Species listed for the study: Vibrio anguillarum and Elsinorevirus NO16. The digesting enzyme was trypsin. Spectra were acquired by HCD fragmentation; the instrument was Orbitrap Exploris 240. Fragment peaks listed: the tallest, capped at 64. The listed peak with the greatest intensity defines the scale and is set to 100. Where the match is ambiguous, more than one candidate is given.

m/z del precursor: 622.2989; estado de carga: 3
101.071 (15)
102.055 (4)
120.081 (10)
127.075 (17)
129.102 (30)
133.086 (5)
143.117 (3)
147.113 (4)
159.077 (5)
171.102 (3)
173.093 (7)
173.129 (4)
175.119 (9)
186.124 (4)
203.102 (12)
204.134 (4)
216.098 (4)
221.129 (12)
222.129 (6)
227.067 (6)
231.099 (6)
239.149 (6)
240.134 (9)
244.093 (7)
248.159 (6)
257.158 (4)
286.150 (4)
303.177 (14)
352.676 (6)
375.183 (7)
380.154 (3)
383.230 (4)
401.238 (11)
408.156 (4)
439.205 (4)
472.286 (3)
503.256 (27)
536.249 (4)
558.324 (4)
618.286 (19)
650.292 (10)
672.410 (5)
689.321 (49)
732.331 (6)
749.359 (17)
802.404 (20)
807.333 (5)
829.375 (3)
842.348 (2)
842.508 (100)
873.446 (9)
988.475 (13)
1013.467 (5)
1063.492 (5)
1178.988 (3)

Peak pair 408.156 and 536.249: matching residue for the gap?
Gap of 128.093 observed, consistent with residue mass 128.095 for lysine (K).

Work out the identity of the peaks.
| m/z | ion |
|---|---|
| 175.119 | y1 |
| 303.177 | y2 |
| 503.256 | y4 |
| 618.286 | y5 |
| 689.321 | y6 |
| 802.404 | y7 |
| 873.446 | y8 |
| 988.475 | y9 |
| 257.158 | b2 |
| 408.156 | b3 |
| 536.249 | b4 |
| 650.292 | b5 |
| 749.359 | b6 |
| 375.183 | b6++ |
| 439.205 | b7++ |
| 1063.492 | b9 |
| 286.150 | y2-NH3 |
| 239.149 | b2-H2O |
| 240.134 | b2-NH3 |
| 732.331 | b6-NH3 |
| 380.154 | a3 |
| 216.098 | internal-QD-CO |
| 244.093 | internal-QD |
| 101.071 | imm Q |
| 102.055 | imm E |

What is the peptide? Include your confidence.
{"KQC[Trioxidation]KNVQDAIADAEQR": "85%", "none of these": "15%"}

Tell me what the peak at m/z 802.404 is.
The ion y7 gives the peak at m/z 802.404; it corresponds to the last 7 residues (IADAEQR), charge 1+.

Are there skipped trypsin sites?
2 missed, following K1 and K4.